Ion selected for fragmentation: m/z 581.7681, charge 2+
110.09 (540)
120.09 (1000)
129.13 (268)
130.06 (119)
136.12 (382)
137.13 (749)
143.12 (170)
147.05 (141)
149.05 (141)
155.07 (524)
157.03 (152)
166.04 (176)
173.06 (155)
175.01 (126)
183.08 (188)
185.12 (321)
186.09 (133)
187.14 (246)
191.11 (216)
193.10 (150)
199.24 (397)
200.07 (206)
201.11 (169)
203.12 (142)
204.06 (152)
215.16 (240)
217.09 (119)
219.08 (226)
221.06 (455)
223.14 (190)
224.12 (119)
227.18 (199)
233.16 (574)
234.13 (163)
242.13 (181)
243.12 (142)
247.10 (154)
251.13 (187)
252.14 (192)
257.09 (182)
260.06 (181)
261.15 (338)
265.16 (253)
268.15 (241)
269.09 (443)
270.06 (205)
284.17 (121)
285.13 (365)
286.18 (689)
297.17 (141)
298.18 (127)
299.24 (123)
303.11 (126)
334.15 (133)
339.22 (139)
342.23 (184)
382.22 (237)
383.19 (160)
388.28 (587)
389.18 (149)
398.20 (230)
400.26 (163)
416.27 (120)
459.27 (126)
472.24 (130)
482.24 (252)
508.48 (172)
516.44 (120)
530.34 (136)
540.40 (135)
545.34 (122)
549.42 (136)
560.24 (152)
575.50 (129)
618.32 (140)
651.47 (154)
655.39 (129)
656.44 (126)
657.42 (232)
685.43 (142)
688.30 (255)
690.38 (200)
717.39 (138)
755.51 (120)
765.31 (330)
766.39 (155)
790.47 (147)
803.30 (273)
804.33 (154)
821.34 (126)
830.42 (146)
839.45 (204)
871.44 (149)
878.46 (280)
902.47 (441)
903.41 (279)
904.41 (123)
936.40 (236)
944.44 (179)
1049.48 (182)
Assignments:
155.07,y1 +K[Label:13C(6)15N(2)]
286.18,y2 +M
400.26,y3 +N
618.32,y5 +SM
765.31,y6 +F
878.46,y7 +I
285.13,b2 +M[Oxidation]H
398.20,b3 +I
545.34,b4 +F
137.13,y1-H2O
268.15,y2-H2O
257.09,a2
382.22,y3-H2O or b6++
110.09,H immonium
766.39,y6 iso1
Leading candidate: M[Oxidation]HIFSMNMK[Label:13C(6)15N(2)]
Est. probability: 99%
PTMs: oxidation on M1 and a heavy SILAC label on K9
Calculated monoisotopic mass: 1161.5224 Da
Explained intensity: 22%
Observed mass: 1161.522 Da

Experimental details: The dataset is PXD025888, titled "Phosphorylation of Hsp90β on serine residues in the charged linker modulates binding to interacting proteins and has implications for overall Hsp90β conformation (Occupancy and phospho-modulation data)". Sample origin: Homo sapiens. Data acquired on Orbitrap Fusion. Fragment m/z values are accurate only to about 0.5.